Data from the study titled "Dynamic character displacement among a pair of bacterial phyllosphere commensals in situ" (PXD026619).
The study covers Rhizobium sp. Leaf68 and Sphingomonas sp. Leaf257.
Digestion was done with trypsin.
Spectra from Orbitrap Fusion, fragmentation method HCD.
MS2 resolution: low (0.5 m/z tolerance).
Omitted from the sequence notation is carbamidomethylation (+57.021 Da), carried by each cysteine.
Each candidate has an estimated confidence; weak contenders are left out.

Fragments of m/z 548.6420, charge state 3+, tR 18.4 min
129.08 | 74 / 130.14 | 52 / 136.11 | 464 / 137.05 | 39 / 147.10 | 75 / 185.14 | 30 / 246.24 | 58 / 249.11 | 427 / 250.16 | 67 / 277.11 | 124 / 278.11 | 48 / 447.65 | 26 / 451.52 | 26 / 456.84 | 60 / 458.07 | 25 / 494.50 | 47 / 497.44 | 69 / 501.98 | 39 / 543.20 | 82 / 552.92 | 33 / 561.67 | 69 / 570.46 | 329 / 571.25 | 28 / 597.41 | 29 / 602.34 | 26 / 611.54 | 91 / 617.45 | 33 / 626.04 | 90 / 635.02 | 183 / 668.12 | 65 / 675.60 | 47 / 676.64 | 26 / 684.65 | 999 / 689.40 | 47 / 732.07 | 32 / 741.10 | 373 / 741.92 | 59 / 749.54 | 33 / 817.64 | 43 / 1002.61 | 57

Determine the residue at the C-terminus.
It is lysine (K).

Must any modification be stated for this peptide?
No.

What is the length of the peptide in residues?
The peptide has 14 residues.

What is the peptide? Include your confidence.
1) YLVEHGKKENSLVK, probability 99%

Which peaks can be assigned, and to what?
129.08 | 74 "y(1)-18" / 130.14 | 52 "unassigned" / 136.11 | 464 "imm Y" / 137.05 | 39 "unassigned" / 147.10 | 75 "y(1)" / 185.14 | 30 "unassigned" / 246.24 | 58 "y(2)" / 249.11 | 427 "a(2)" / 250.16 | 67 "unassigned" / 277.11 | 124 "b(2)" / 278.11 | 48 "unassigned" / 447.65 | 26 "unassigned" / 451.52 | 26 "unassigned" / 456.84 | 60 "unassigned" / 458.07 | 25 "unassigned" / 494.50 | 47 "unassigned" / 497.44 | 69 "unassigned" / 501.98 | 39 "y(9)^2+" / 543.20 | 82 "unassigned" / 552.92 | 33 "unassigned" / 561.67 | 69 "unassigned" / 570.46 | 329 "y(10)^2+" / 571.25 | 28 "unassigned" / 597.41 | 29 "unassigned" / 602.34 | 26 "unassigned" / 611.54 | 91 "unassigned" / 617.45 | 33 "unassigned" / 626.04 | 90 "y(11)-18^2+" / 635.02 | 183 "y(11)^2+" / 668.12 | 65 "unassigned" / 675.60 | 47 "unassigned" / 676.64 | 26 "unassigned" / 684.65 | 999 "y(12)^2+" / 689.40 | 47 "y(6)" / 732.07 | 32 "y(13)-18^2+" / 741.10 | 373 "y(13)^2+" / 741.92 | 59 "unassigned" / 749.54 | 33 "b(13)^2+" / 817.64 | 43 "y(7)" / 1002.61 | 57 "y(9)"

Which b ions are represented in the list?
b2 and b13.

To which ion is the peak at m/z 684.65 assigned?
That peak, m/z 684.65, is y(12)^2+: the last 12 residues (VEHGKKENSLVK), charge 2+.